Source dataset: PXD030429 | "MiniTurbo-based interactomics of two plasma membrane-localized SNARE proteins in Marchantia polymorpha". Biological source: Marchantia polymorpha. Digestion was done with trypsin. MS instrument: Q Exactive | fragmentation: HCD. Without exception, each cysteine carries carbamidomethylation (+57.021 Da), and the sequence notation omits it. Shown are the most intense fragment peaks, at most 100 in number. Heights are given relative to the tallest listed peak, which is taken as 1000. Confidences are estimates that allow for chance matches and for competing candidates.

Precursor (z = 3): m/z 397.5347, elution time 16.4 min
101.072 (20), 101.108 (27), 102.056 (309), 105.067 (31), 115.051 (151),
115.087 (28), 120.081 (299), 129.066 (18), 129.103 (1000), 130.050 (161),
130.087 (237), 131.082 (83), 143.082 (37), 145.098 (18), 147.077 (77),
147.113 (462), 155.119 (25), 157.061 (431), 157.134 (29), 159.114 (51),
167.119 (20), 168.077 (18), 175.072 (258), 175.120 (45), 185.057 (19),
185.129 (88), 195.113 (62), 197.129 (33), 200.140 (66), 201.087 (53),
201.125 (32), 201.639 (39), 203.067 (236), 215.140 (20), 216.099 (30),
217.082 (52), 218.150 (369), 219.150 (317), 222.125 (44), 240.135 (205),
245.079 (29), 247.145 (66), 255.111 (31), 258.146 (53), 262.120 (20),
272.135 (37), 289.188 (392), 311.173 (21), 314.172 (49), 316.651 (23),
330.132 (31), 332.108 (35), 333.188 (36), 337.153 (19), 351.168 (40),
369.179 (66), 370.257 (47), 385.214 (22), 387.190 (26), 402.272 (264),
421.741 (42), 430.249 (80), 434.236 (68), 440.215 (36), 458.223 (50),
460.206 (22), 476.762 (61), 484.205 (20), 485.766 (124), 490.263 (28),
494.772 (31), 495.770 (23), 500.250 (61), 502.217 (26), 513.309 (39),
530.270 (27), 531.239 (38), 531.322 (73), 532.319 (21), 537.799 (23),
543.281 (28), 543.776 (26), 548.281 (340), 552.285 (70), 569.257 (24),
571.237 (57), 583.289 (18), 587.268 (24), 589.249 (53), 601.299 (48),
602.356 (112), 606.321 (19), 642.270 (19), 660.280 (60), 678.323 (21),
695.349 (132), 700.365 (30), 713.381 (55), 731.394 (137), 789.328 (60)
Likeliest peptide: SDEKEAELAAK (99%)
Theoretical neutral mass: 1189.5826 Da; Bonds covered: 10 of 10; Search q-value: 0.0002
Assignments: 129.103 [y_1-H2O+]; 147.113 [y_1+]; 289.188 [y_3+]; 218.150 [y_2+]; 102.056 [imm. E]; 402.272 [y_4+]; 175.072 [a_2+]; 130.087 [y_1-NH3+]; 203.067 [b_2+]; 731.394 [y_7+]; 485.766 [y_9-H2O++]; 602.356 [y_6+]; 430.249 [y_8++]; 552.285 [y_10++]; 200.140 [y_2-H2O+]; 369.179 [int EKE-H2O]; 660.280 [b_6+]; 789.328 [b_7+]; 571.237 [b_5-H2O+]; 713.381 [y_7-H2O+]; 589.249 [b_5+]; 458.223 [int EKEA]; 314.172 [int AEL]; 421.741 [y_8-NH3++]; 201.639 [y_4++]; 513.309 [y_5-H2O+]; 332.108 [b_3+]; 201.125 [y_2-NH3+]; 330.132 [int EAE]; 494.772 [y_9++]; 543.281 [y_10-H2O++]; 101.108 [imm. K]; 387.190 [int EKE]; 543.776 [y_10-NH3++]; 502.217 [int DEKE]; 460.206 [b_4+]; 642.270 [b_6-H2O+]; 185.057 [b_2-H2O+]; 145.098 [y_3++]